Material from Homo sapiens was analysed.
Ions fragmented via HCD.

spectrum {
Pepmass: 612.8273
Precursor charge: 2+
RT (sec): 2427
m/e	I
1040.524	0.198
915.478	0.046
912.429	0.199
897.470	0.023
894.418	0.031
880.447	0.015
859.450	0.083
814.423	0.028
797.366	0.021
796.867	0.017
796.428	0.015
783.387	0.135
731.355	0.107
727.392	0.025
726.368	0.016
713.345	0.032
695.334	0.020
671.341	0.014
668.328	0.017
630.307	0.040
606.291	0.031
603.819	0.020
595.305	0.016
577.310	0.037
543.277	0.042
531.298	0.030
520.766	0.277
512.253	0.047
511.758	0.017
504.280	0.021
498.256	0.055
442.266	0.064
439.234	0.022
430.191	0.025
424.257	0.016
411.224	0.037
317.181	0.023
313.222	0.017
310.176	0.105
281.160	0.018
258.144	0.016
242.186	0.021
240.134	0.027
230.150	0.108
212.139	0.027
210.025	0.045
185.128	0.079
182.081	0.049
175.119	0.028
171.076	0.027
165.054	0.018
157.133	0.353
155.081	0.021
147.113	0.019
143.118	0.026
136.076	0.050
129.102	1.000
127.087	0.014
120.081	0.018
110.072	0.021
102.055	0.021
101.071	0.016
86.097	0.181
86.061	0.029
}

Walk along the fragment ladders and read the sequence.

Precursor (2+) at m/z 612.8273: neutral mass 1223.640 Da.

The y-ion series, read from the C-terminus, with a start of 19.018 (water plus a proton):
y1 182.081: +163.063 = Y
y2 310.176: +128.095 = K
y3 411.224: +101.048 = T
y4 498.256: +87.032 = S
y6 726.368: +228.112 = a gap (could be D + L/I, or E + V, or M + P, in either order)
y7 783.387: +57.019 = G
y8 912.429: +129.042 = E
y9 1040.524: +128.095 = K
MH+ - last y ion: 184.12 = a gap (could be A + L/I, in either order)

b ions, from the N-terminus, starting at a proton (1.007):
b2 185.128: +184.121 = a gap (could be A + L/I, in either order)
b3 313.222: +128.094 = K
b4 442.266: +129.044 = E
b(n) 727.392: +285.126 = a gap (could be E + R, in either order)
b(n) 814.423: +87.031 = S
b(n) 915.478: +101.055 = T
MH+ less water exceeds the last b ion by 291.16, corresponding to a gap (could be K + Y, in either order)

These steps get as far as {184.121}KEG{228.112}STKY, leaving the gaps open.

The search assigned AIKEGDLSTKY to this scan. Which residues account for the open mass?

184.121: AI, 184.121 by calculation
228.112: DL, 228.111 by calculation
Its calculated mass is 1223.640 Da, and the precursor gives 1223.640.

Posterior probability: 99%
Marked peaks: {"86.097": "imm L/I", "102.055": "imm E", "136.076": "imm Y", "157.133": "a2", "182.081": "y1", "185.128": "b2", "212.139": "internal TK-H2O", "230.150": "internal TK", "240.134": "internal KE-H2O", "242.186": "internal IK", "258.144": "internal KE", "310.176": "y2", "313.222": "b3", "317.181": "internal STK", "411.224": "y3", "424.257": "b4-H2O", "430.191": "internal KEGD", "442.266": "b4", "498.256": "y4", "511.758": "y9-H2O^2", "512.253": "y9-NH3^2", "520.766": "y9^2", "577.310": "y10^2", "603.819": "parent-H2O^2", "726.368": "y6", "727.392": "b7", "783.387": "y7", "814.423": "b8", "894.418": "y8-H2O", "897.470": "b9-H2O", "912.429": "y8", "915.478": "b9", "1040.524": "y9"}